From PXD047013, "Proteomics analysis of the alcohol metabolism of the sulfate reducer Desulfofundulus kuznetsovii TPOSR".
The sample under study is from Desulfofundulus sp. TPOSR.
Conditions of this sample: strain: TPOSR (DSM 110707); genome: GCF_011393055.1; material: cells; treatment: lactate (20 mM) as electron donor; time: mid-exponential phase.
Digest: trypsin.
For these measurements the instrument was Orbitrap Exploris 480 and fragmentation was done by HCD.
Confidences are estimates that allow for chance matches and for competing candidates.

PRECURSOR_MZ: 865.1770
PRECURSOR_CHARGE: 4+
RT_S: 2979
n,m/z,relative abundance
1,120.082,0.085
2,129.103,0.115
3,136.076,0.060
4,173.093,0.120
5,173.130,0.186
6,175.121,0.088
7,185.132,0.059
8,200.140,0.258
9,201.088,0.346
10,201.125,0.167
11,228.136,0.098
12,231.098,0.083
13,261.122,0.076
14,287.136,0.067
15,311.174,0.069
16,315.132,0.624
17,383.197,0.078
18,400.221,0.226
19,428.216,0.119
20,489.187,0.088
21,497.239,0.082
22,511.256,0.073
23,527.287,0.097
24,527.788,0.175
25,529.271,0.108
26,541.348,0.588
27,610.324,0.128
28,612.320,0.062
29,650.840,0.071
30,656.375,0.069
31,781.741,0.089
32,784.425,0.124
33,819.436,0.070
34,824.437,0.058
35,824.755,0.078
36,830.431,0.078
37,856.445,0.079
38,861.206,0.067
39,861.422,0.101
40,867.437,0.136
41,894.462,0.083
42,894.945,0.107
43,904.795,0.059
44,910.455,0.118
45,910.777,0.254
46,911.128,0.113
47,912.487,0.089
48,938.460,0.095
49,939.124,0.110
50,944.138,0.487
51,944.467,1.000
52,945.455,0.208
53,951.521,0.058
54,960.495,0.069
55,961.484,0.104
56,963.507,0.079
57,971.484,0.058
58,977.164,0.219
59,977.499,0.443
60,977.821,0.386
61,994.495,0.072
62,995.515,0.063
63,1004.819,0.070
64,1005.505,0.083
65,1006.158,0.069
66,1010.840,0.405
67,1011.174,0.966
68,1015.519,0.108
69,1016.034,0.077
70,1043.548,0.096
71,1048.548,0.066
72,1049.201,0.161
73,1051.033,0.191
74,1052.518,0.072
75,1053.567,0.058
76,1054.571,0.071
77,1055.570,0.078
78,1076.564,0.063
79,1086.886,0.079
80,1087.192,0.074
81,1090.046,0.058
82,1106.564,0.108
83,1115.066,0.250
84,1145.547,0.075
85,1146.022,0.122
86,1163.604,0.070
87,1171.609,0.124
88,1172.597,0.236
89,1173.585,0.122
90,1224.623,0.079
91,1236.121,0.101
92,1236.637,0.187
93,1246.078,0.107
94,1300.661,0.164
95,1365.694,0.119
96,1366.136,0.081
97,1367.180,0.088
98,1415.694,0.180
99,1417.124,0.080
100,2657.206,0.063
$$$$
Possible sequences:
  AENITVTEEEIQAEIERMAKEMQQDPAVVR 90%
Modifications: none
Error: -2.2 ppm
Bonds covered: 21 of 29
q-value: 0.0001
Protein match: Trigger factor (tig, A0A1M6IYP4)
Protein positions: 368-397
Neutral mass: 3456.679 Da
Residues whose order the peaks leave open: A1-E2, E14-I15, E16-A19, P26-V29
What each peak is:
y1 +R	175.121
y5	541.348
y6 +D	656.375
y7 +Q	784.425
y8 +Q	912.487
y9 +M	1043.548
y10 +E	1172.597
y11 +K	1300.661
y11++	650.840
y15++	894.462
y17++ +EI	1015.519
y18++ +A	1051.033
y19++ +Q	1115.066
y20++ +I	1171.609
y21++ +E	1236.121
y21+++	824.437
y22+++ +E	867.437
y23+++ +E	910.455
y24++ +T	1415.694
y24+++	944.138
y25+++ +V	977.164
y26+++ +T	1010.840
y27+++ +I	1048.548
b2 +AE	201.088
b3 +N	315.132
b4 +I	428.216
b5 +T	529.271
y19-NH3++	1106.564
b5-H2O	511.256
b6-H2O	610.324
b23-NH3	2657.206
a2	173.093
a3	287.136
a4	400.221
internal-DPAV	383.197
internal-TEEE	489.187
y24+++ iso1	944.467
y25+++ iso1	977.499
y26+++ iso1	1011.174